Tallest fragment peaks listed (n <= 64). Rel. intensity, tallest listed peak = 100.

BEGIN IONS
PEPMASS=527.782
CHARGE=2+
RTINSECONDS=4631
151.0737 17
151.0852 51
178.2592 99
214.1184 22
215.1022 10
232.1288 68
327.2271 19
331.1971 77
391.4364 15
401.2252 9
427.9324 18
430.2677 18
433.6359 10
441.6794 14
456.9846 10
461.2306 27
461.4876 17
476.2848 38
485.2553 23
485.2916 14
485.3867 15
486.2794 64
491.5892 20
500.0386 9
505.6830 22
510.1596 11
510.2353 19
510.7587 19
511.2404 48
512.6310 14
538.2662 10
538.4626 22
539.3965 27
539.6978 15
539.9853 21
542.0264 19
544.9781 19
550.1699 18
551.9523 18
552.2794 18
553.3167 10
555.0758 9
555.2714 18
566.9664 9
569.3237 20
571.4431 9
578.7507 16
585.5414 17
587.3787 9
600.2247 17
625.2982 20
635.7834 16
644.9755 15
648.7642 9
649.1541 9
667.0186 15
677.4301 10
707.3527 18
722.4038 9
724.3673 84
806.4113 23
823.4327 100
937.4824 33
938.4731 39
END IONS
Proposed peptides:
1) YLFNSVVNV [0.99]
Calculated monoisotopic mass: 1053.5495 Da
Fragment matches: y2-H2O 214.1184; y2-NH3 215.1022; y2 232.1288; y3 331.1971; y4 430.2677; b4 538.2662; b5 625.2982; b6 724.3673; b7-NH3 806.4113; b7 823.4327; b8 937.4824

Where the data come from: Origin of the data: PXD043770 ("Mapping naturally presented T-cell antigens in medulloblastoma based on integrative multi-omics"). Species: Homo sapiens. Experimental condition: material: brain tumor tissue; clinical group: medulloblastoma; extract: HLA class I immunoprecipitation (W6/32). Protease digestion: not performed. MS/MS on Orbitrap Fusion Lumos, fragmentation by CID.